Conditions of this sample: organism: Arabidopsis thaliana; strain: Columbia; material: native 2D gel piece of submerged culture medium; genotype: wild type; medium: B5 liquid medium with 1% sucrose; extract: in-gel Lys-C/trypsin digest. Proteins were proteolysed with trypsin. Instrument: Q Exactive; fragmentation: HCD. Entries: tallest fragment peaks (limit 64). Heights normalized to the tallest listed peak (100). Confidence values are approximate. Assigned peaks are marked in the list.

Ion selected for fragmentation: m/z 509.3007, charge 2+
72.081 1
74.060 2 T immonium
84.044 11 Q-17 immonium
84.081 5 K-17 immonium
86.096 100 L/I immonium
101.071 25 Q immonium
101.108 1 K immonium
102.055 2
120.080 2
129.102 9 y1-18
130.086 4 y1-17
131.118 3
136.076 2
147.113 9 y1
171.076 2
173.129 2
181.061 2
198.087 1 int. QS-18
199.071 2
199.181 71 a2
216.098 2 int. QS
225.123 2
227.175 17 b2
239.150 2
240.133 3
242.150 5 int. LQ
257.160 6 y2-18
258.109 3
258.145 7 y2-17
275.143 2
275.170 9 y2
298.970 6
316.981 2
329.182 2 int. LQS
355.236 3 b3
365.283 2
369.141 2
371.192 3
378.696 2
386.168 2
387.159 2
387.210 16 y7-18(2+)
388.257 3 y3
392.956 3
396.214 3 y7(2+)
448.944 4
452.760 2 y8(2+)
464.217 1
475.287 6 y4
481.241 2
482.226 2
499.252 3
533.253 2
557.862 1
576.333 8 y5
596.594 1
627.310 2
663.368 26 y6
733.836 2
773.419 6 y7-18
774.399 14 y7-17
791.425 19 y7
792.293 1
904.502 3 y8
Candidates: {"LLQSTSIQK": 0.99}
PTMs: none; Elemental formula: C44H80N12O15; Matched intensity: 84%; Bond coverage: 8 of 8; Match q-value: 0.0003; Measured neutral mass: 1016.587 Da; Order not shown by the fragments: none